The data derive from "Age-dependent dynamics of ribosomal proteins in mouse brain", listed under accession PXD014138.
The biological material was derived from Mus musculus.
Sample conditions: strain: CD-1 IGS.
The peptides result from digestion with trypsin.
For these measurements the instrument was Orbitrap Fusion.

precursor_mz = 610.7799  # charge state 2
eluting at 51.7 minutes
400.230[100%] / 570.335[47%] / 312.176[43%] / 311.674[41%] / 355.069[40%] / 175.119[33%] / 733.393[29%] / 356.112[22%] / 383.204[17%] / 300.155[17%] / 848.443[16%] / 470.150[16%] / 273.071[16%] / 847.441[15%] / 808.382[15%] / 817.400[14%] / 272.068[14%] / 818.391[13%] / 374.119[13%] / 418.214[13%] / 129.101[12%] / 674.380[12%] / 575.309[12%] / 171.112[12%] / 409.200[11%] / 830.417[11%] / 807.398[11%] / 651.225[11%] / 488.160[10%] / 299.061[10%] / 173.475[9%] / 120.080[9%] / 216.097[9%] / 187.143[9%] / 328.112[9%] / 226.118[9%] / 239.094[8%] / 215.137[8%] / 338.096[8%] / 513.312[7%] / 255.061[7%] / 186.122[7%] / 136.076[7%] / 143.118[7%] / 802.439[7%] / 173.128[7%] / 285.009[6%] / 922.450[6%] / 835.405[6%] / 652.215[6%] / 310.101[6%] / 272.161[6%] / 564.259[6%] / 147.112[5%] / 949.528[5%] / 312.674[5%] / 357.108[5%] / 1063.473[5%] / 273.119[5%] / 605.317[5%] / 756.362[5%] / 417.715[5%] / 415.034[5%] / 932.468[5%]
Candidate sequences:
#1 (fo)-DETNYGIPQR	0.85
Calculated monoisotopic mass: 1219.5469 Da
Precursor mass error: -1.4 ppm
Bonds covered: 7 of 9
Species: Mus musculus
Order taken from the database: D1-E2, P8-Q9
Labelled peaks: 136.076 (Imm-Y), 143.118 (int GI-28), 171.112 (int GI), 175.119 (y1), 216.097 (int TN), 226.118 (int PQ), 255.061 (b2-18), 273.071 (b2), 356.112 (b3-18), 374.119 (b3), 383.204 (y3-17), 400.230 (y3), 470.150 (b4-18), 488.160 (b4), 513.312 (y4), 570.335 (y5), 651.225 (b5), 733.393 (y6), 830.417 (y7-17), 847.441 (y7), 848.443 (y7 13C)